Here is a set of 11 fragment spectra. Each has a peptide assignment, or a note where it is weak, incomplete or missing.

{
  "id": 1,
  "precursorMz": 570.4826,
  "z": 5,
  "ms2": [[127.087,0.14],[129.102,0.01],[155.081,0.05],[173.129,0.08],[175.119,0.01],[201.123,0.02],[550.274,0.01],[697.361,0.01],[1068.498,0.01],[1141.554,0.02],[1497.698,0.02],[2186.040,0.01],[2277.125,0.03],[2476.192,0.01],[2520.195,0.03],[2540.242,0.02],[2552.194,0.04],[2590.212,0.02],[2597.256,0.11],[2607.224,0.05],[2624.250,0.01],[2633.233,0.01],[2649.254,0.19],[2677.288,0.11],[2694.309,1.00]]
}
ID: GPPGTTPVAASPSRASSSPGRGGSSEPGSPR - possible
Peak annotations: y_1 = 175.119, y_27 = 2540.242, y_28 = 2597.256, y_29 = 2694.309, b_2 = 155.081, y_29-NH3 = 2677.288, a_2 = 127.087

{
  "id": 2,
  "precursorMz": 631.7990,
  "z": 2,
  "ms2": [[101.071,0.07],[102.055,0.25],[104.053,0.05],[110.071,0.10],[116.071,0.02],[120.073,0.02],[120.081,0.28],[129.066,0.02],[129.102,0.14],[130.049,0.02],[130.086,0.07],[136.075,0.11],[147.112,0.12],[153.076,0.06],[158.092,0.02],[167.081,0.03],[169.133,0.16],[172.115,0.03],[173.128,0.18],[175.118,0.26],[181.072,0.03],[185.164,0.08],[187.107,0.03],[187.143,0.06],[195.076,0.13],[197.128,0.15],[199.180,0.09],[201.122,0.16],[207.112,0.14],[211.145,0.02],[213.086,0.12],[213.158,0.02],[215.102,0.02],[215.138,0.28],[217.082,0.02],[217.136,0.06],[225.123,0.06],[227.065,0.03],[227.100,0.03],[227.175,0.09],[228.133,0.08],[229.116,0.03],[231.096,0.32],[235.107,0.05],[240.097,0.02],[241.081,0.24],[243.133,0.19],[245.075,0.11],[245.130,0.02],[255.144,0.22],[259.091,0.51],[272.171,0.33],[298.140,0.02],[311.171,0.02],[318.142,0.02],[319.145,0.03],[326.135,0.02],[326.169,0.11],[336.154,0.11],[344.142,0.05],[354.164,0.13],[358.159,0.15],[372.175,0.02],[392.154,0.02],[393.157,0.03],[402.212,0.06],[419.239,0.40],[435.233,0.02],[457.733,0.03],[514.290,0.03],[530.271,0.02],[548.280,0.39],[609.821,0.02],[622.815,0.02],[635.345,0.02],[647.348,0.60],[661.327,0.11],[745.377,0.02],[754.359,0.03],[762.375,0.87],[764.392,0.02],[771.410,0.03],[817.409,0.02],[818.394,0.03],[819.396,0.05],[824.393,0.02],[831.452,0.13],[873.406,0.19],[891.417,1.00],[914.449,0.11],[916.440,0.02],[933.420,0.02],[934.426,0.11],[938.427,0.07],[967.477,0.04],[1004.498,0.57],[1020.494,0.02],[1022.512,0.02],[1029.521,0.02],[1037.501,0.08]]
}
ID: EEIEDVEFPR - confident
Peak annotations: y_1 = 175.118, y_2 = 272.171, y_3 = 419.239, y_4 = 548.280, y_5 = 647.348, y_6 = 762.375, y_7 = 891.417, y_8 = 1004.498, b_2 = 259.091, b_3 = 372.175, y_1-NH3 = 158.092, y_2-NH3 = 255.144, y_3-NH3 = 402.212, y_4-H2O = 530.271, y_7-H2O = 873.406, b_2-H2O = 241.081, b_3-H2O = 354.164, a_1 = 102.055, a_2 = 231.096, internal-DV-CO = 187.107, internal-VE-CO = 201.122, internal-DV = 215.102, internal-EI-CO = 215.138, internal-ED-CO = 217.082, internal-EI-H2O = 225.123, internal-ED-H2O = 227.065, internal-VE = 229.116, internal-EI = 243.133, internal-ED = 245.075, internal-EDV-H2O = 326.135, internal-EDV = 344.142, internal-IED = 358.159, immonium F = 120.081

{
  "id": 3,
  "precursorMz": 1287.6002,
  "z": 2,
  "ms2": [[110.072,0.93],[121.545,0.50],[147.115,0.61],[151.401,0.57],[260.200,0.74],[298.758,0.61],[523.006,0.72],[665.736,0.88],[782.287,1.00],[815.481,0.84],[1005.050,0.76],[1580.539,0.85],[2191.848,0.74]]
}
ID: (-17.03)-QESTTDHMDSMLLLETLQEELK - possible
Peak annotations: y_1 = 147.115, y_2 = 260.200, b_7 = 782.287, immonium H = 110.072

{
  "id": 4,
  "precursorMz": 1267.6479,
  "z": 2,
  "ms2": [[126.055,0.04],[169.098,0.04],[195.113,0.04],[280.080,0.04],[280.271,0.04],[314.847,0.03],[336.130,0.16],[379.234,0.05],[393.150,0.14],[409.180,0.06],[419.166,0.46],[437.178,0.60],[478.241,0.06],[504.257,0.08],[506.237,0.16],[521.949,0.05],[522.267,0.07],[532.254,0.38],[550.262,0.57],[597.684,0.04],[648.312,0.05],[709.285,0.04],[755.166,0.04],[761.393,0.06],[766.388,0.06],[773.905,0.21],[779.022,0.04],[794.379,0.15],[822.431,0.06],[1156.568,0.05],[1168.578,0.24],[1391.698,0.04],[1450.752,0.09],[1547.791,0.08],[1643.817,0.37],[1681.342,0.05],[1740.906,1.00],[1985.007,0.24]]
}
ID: (-17.03)-QSHTLPFPPPPALPFYPASAYPR - probable
Peak annotations: y_7 = 761.393, y_10 = 1168.578, y_14^2 = 773.905, y_15^2 = 822.431, y_16 = 1740.906, b_3 = 336.130, b_4 = 437.178, b_5 = 550.262, b_7 = 794.379, b_4-H2O = 419.166, b_5-H2O = 532.254, a_4 = 409.180, a_5 = 522.267, a_7 = 766.388, internal-PA = 169.098, internal-PP = 195.113, internal-PPAL = 379.234

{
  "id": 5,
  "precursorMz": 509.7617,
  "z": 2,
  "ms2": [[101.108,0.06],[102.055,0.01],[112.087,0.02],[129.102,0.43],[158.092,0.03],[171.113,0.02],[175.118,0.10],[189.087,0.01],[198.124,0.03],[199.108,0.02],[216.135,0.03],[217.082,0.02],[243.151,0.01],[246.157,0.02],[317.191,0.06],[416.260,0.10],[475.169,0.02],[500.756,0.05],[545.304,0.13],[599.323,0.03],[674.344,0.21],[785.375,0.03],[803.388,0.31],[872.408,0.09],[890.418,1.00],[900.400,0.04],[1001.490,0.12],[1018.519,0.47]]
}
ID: KSEEEVAAR - confident
Peak annotations: y_1 = 175.118, y_2 = 246.157, y_3 = 317.191, y_4 = 416.260, y_5 = 545.304, y_6 = 674.344, y_7 = 803.388, y_8 = 890.418, b_2 = 216.135, y_1-NH3 = 158.092, y_7-H2O = 785.375, y_8-H2O = 872.408, b_2-H2O = 198.124, b_2-NH3 = 199.108, a_1 = 101.108, p-H2O^2 = 500.756, p = 1018.519, internal-VA = 171.113, internal-SE-CO = 189.087, internal-SE = 217.082, internal-SEEE = 475.169, immonium E = 102.055, immonium R-NH3 = 112.087

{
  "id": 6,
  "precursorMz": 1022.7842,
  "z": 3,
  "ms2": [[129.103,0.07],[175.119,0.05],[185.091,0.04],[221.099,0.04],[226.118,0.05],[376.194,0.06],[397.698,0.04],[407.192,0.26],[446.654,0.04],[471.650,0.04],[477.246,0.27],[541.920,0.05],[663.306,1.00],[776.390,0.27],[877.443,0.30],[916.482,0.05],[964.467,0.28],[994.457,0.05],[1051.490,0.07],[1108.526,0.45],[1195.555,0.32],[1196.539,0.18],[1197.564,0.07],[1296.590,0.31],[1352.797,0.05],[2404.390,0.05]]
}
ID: KDYPSNTTSSTSNSGNETSGSSTIGETSNR - probable
Peak annotations: y_1 = 175.119, y_3 = 376.194, y_4 = 477.246, y_6 = 663.306, y_7 = 776.390, y_8 = 877.443, y_9 = 964.467, y_10 = 1051.490, y_11 = 1108.526, y_12 = 1195.555, y_13 = 1296.590, b_3 = 407.192, b_9 = 994.457, b_2-H2O = 226.118, internal-PS = 185.091

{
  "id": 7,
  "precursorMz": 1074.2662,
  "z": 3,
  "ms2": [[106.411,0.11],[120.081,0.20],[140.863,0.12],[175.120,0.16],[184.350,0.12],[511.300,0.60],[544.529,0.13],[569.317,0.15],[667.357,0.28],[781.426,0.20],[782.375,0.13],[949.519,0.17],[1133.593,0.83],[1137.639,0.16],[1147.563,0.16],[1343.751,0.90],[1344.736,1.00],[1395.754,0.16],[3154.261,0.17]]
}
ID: VRGPDAAPFLLGLLTNELPLPSPAAAGAPPAAR - probable
Peak annotations: y_1 = 175.120, y_5 = 511.300, y_9 = 781.426, y_11 = 949.519, y_13 = 1133.593, y_15 = 1343.751, b_7 = 667.357, b_11 = 1137.639, b_11^2 = 569.317, b_2-NH3^2 = 120.081, b_29-NH3^2 = 1395.754

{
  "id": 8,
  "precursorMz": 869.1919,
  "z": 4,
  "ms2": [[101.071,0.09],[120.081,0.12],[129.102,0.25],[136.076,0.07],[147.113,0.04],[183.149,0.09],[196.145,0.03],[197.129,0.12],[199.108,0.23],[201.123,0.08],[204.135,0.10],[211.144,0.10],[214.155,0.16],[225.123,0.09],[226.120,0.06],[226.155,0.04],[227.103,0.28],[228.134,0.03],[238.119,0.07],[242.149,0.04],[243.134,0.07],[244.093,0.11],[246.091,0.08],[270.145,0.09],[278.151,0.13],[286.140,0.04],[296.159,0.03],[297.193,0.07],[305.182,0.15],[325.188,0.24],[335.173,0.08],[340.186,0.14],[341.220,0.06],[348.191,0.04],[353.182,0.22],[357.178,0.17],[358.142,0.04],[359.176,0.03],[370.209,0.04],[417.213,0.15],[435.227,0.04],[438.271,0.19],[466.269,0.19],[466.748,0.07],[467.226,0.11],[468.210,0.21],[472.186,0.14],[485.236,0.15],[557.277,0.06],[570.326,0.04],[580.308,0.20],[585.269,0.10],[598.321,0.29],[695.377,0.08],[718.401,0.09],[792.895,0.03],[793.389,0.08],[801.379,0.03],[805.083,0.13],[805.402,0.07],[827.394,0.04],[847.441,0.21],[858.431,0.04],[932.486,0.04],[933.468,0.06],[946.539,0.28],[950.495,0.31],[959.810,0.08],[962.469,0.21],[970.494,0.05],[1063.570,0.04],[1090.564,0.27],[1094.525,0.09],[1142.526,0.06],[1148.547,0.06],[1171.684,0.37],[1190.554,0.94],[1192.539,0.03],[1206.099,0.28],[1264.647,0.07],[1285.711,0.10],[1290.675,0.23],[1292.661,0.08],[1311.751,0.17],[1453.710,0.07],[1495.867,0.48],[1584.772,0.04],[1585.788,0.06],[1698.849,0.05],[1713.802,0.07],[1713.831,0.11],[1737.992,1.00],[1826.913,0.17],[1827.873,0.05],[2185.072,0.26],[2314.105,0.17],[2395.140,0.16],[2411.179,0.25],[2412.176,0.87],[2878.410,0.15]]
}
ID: QIQDLPPTGLPEMNLLEMYSLKDEMGNLRK - confident
Peak annotations: y_1 = 147.113, y_6 = 718.401, y_7 = 847.441, y_8 = 962.469, y_9 = 1090.564, y_11 = 1290.675, y_13 = 1584.772, y_13^2 = 792.895, y_14 = 1713.831, y_15 = 1826.913, y_16^2 = 970.494, y_18 = 2185.072, y_19 = 2314.105, y_20 = 2411.179, y_20^2 = 1206.099, b_2 = 242.149, b_3 = 370.209, b_4 = 485.236, b_5 = 598.321, b_6 = 695.377, b_9 = 950.495, b_10 = 1063.570, y_1-H2O = 129.102, y_5-NH3 = 570.326, y_19-H2O^2 = 1148.547, b_2-NH3 = 225.123, b_3-NH3 = 353.182, b_4-H2O = 467.226, b_4-NH3 = 468.210, b_5-H2O = 580.308, b_9-H2O = 932.486, b_9-NH3 = 933.468, a_1 = 101.071, a_2 = 214.155, internal-PPT-H2O = 278.151, internal-PPT = 296.159, internal-LPE = 340.186, internal-NLL = 341.220, internal-IQD = 357.178, internal-PEM = 358.142, internal-MNL = 359.176, internal-PEMN = 472.186, internal-PEMNL = 585.269, immonium Y = 136.076, y_13 M+1 = 1585.788

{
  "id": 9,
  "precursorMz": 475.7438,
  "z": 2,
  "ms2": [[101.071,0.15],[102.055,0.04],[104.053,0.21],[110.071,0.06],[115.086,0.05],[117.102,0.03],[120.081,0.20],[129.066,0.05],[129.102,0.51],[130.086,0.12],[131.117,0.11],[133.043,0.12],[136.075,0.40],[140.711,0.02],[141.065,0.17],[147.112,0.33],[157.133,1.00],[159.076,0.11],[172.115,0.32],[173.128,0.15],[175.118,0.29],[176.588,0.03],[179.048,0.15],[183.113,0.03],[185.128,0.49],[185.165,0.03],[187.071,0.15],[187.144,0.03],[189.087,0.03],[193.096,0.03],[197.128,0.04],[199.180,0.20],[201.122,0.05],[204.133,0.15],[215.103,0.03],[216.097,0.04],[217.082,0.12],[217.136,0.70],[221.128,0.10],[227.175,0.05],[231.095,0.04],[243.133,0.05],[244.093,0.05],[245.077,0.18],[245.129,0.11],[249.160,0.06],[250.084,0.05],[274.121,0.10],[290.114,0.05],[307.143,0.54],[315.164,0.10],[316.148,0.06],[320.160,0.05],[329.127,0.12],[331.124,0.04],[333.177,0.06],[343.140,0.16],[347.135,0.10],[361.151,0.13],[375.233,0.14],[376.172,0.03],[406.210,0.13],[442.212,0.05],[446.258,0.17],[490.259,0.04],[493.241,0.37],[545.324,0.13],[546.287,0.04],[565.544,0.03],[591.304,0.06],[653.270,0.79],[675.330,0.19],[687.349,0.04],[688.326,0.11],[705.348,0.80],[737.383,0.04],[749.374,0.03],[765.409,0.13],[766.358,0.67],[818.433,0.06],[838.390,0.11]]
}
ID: ALLC(+57.02)SVC(+57.02)K - confident
Peak annotations: y_1 = 147.112, y_2 = 307.143, y_3 = 406.210, y_4 = 493.241, y_5 = 653.270, y_6 = 766.358, b_2 = 185.128, y_1-H2O = 129.102, y_1-NH3 = 130.086, y_2-NH3 = 290.114, a_2 = 157.133, internal-C(+57.02)SV-H2O = 329.127, internal-LC(+57.02)S-H2O = 343.140, internal-C(+57.02)SV = 347.135, internal-LC(+57.02)S = 361.151, immonium C(cam) = 133.043

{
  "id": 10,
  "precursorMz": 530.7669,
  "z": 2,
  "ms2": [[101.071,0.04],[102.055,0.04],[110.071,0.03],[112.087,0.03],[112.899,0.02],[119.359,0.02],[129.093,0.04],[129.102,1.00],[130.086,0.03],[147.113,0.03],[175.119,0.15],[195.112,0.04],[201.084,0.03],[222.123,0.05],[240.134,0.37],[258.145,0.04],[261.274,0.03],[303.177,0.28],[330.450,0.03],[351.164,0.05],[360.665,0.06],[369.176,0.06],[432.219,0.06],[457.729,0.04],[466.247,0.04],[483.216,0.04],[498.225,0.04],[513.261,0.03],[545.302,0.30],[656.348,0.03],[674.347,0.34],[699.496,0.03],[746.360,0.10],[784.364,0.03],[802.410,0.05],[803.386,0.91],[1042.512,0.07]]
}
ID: EKEELEQR - probable
Peak annotations: y_1 = 175.119, y_2 = 303.177, y_3 = 432.219, y_4 = 545.302, y_5 = 674.347, y_6 = 803.386, y_7^2 = 466.247, b_2 = 258.145, y_7-NH3^2 = 457.729, b_2-H2O = 240.134, b_3-H2O = 369.176, a_1 = 102.055, immonium Q = 101.071, immonium R-NH3 = 112.087

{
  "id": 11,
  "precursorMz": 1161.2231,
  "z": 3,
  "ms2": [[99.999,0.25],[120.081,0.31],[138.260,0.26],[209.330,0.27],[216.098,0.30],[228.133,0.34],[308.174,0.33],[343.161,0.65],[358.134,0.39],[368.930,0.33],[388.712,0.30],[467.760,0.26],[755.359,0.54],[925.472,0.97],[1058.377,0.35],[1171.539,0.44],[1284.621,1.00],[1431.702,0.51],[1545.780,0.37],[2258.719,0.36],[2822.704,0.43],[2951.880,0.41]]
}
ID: INDQFAGYSQQDSQELLLFLMDGLHEDLNK - possible
Peak annotations: y_8 = 925.472, y_10 = 1171.539, y_11 = 1284.621, y_12 = 1431.702, b_2 = 228.133, b_3 = 343.161, internal-SQ = 216.098, internal-NDQ = 358.134, immonium F = 120.081

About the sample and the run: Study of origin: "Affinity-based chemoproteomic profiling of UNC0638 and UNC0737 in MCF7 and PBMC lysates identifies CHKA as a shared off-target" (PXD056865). Sample source (organism): Homo sapiens. Affinity-based chemoproteomics was used to find protein targets of the G9a/GLP inhibitor UNC0638 and its inactive control UNC0737. A biotinylated UNC0638 analogue on streptavidin beads enriched binders from MCF7 or PBMC lysates pre-incubated with DMSO, UNC0638 or UNC0737 as competitors. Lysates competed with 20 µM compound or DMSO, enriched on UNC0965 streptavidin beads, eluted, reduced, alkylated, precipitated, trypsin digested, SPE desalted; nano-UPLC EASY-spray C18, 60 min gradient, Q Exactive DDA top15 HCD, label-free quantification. enzyme=trypsin. The instrument was Q Exactive. These are deconvoluted peaks, so an ion of higher charge, the precursor included, can appear at its 1+ m/z.